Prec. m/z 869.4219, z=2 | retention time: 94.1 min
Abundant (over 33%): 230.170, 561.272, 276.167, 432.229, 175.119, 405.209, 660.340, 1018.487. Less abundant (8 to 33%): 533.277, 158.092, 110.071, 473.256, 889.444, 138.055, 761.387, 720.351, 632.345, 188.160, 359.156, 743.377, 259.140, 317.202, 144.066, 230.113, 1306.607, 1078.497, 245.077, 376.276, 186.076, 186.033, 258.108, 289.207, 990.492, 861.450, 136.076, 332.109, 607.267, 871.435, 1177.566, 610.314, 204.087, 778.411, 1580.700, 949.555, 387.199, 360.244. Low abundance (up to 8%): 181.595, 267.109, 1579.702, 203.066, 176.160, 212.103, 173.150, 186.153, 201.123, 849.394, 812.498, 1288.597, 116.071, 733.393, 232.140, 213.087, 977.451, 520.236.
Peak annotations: 230.17 [cleaved tag], 561.27 [b3], 276.17 [y2], 432.23 [b2], 175.12 [y1], 405.21 [y3], 660.34 [b4], 1018.49 [b7], 533.28 [a3], 158.09 [y1-NH3], 889.44 [b6], 761.39 [b5], 720.35 [y6], 632.35 [a4], 359.16 [internal TQE], 743.38 [b5-H2O], 259.14 [y2-NH3], 317.20 [b1], 230.11 [internal TQ], 1306.61 [y11], 1078.50 [y9], 245.08 [internal DE], 258.11 [internal QE], 289.21 [a1], 990.49 [a7], 861.45 [a6], 332.11 [internal SDE], 607.27 [y5], 871.44 [b6-H2O], 1177.57 [y10], 387.20 [y3-H2O], 203.07 [internal SD], 212.10 [internal TQ-H2O], 201.12 [internal VT], 849.39 [y7], 1288.60 [y11-H2O], 733.39 [a5], 977.45 [y8], 520.24 [y4]
Hits:
1. (+229.16)-SDEVTQEISDETR [99%]
Intensity explained: 77%; Cleavages seen: 12 of 12; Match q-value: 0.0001; Source protein: Mitogen-activated protein kinase kinase kinase kinase (MAP4K5, A0A0B8RSM3); Observed mass: 1736.829 Da

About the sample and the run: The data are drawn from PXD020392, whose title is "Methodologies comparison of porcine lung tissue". In terms of species, the sample is from Sus scrofa domesticus. The study compares lung proteomes of control pigs and pigs that breathed hydrogen sulfide, using this as a test case for MS2, SPS-MS3 and real-time-search MS3 acquisition of TMT-labelled peptides. All conditions are pooled in one TMT 11-plex, so each run holds a mix of control and H2S samples and differs only in acquisition method. Lung proteins extracted by boiling in SDS/NP-40 lysis buffer, BCA and in-gel quantitation, TMT 11-plex labelling, peptide fractionation, Orbitrap LC-MS with MS2, SPS-MS3 or RTS-MS3 acquisition. Sample details: material: lung tissue; tmt mix: control and hydrogen sulfide inhalation lung samples; fraction: fraction 4. Cleaved with trypsin. Recorded with HCD fragmentation (instrument: Orbitrap Fusion Lumos).